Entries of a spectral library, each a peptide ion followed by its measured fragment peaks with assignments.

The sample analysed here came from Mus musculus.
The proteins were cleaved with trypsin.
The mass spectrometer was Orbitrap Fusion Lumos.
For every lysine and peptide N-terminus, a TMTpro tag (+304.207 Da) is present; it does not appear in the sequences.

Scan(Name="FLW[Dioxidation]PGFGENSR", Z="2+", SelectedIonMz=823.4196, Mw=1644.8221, mzs=np.array([1064.4430, 1485.6934, 863.4001, 1488.7056, 783.4348, 452.2825, 1484.6907, 846.3740, 582.3932, 1194.5542, 376.1933, 565.3663, 424.2873, 1416.6658, 175.1187, 230.1699, 937.5098, 359.1678, 1467.6707, 755.4399, 305.2138, 488.2130, 803.3663, 1046.4341, 356.1230, 1081.4656, 562.2571, 1341.6160, 1056.5841, 709.3248, 1414.6565, 766.3446, 1141.5966, 120.0806, 1517.6979, 602.2597, 505.2398, 707.3029, 158.0919, 1515.6941]), intensities=np.array([100, 57, 45, 40, 33, 31, 20, 17, 15, 15, 15, 14, 14, 11, 11, 11, 9, 9, 9, 9, 8, 8, 7, 7, 6, 5, 5, 5, 5, 4, 4, 4, 4, 4, 4, 4, 4, 4, 4, 3]), ann=["y9-NH3", "", "y8", "", "b3", "b1", "", "y8-NH3", "", "y10", "y3", "b2", "a1", "", "y1", "", "b5", "y3-NH3", "", "a3", "intact tag", "y4-NH3", "", "", "", "y9", "y5", "", "", "y6", "", "y7", "b7", "imm F", "", "internal-PGFGEN", "y4", "", "y1-NH3", ""])
Probability: 90%

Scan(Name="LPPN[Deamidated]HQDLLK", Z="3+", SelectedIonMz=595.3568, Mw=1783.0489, mzs=np.array([418.2985, 451.3193, 110.0710, 1189.7327, 564.4042, 1189.6423, 323.2245, 1107.5719, 792.5134, 432.7490, 727.4302, 305.2139, 1366.7643, 677.4879, 175.1187, 1089.5626, 213.1592, 390.3041, 920.5674, 1016.5979, 903.5447, 859.5077, 388.2881, 1012.5940, 992.5475, 230.1697, 589.6866, 529.3195, 836.4984, 674.8798, 436.3154, 234.0986, 719.4252, 447.1969, 487.7737, 610.8300, 441.2621, 1712.9884, 1172.6615, 432.2535]), intensities=np.array([100, 65, 56, 40, 38, 33, 32, 25, 24, 24, 21, 18, 17, 16, 14, 14, 12, 12, 12, 10, 10, 10, 9, 9, 9, 9, 9, 8, 8, 8, 7, 7, 7, 7, 7, 7, 7, 7, 6, 6]), ann=["b1", "y1", "imm H", "", "y2", "", "", "b7", "y4", "b5++", "b4", "intact tag", "y9", "y3", "", "b7-H2O", "", "a1", "y5", "", "y5-NH3", "", "", "", "b6", "", "prec-NH3+++", "y6++", "", "y9-H2O++", "", "", "", "internal-PPN[Deamidated]H", "b6-H2O++", "b8++", "", "", "y7", ""])
Probability: 98%

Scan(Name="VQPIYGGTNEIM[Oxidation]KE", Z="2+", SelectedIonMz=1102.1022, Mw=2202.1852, mzs=np.array([404.2832, 532.3420, 376.2880, 742.4779, 305.2145, 663.4006, 1607.8625, 1382.6718, 1234.6627, 580.3635, 905.5383, 230.1703, 727.3984, 315.0589, 2139.1985, 1397.7191, 714.4853, 1363.7178, 1019.5839, 776.4866, 1177.6379, 629.3943, 1983.0635, 504.3468, 899.4792, 962.5644, 1718.8885, 233.1804, 1985.0857, 1978.0699, 1671.8564, 414.1262, 832.3842, 501.1592, 1298.6593, 1237.5941, 1027.5325, 956.4989, 1066.4865, 554.1859]), intensities=np.array([100, 100, 50, 42, 34, 29, 29, 26, 25, 24, 21, 20, 19, 17, 16, 16, 14, 14, 14, 13, 12, 11, 11, 11, 10, 10, 10, 9, 9, 9, 9, 8, 8, 8, 8, 8, 8, 7, 7, 7]), ann=["b1", "b2", "a1", "b4", "intact tag", "y3-CH4SO", "y12-CH4SO", "", "y9-CH4SO", "y2", "b5", "", "y3", "", "", "y10-CH4SO", "a4", "b10", "b7", "y4-CH4SO", "y8-CH4SO", "b3", "", "a2", "", "b6", "", "", "", "", "y12", "", "", "", "y9", "", "", "", "", ""])
Probability: 99%